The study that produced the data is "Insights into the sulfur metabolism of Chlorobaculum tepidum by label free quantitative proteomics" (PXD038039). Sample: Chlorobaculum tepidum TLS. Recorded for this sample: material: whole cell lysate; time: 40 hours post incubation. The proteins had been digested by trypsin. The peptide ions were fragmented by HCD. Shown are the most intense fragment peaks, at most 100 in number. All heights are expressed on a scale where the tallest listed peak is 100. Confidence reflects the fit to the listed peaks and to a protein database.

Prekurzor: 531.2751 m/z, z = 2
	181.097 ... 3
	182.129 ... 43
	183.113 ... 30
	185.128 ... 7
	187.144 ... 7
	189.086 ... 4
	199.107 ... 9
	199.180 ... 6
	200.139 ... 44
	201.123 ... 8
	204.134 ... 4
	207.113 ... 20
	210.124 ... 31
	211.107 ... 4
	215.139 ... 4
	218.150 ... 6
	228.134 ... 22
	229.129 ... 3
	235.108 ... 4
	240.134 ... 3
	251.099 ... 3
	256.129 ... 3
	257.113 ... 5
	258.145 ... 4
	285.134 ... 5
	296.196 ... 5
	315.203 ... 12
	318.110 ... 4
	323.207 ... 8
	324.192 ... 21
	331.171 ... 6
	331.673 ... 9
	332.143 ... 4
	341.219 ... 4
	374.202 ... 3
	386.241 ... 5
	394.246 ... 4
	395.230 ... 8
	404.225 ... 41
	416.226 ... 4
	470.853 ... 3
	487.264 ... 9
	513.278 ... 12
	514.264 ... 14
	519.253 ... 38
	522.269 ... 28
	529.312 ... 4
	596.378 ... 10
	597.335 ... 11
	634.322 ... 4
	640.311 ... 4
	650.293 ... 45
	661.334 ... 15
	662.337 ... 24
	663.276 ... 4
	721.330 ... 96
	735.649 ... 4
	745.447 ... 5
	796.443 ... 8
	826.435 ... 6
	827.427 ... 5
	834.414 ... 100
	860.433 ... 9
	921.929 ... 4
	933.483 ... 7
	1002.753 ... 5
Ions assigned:
* 185.128 = internal IA
* 200.139 = a2
* 210.124 = b2-18
* 211.107 = b2-17
* 228.134 = b2
* 229.129 = y2-17
* 318.110 = internal AMD
* 323.207 = b3-18
* 324.192 = b3-17
* 341.219 = b3
* 394.246 = b4-18
* 395.230 = b4-17
* 404.225 = y4
* 519.253 = y5
* 522.269 = parent-18^2+
* 640.311 = b6-18
* 650.293 = y6
* 721.330 = y7
* 834.414 = y8
* 933.483 = y9
Shortlist:
1. QVIAMDASAR | firm
Modified residues: none
Calculated monoisotopic mass: 1060.5335 Da
Mass error: +2.0 ppm
Share of listed intensity explained: 58%
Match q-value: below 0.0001
Protein's organism: Chlorobaculum tepidum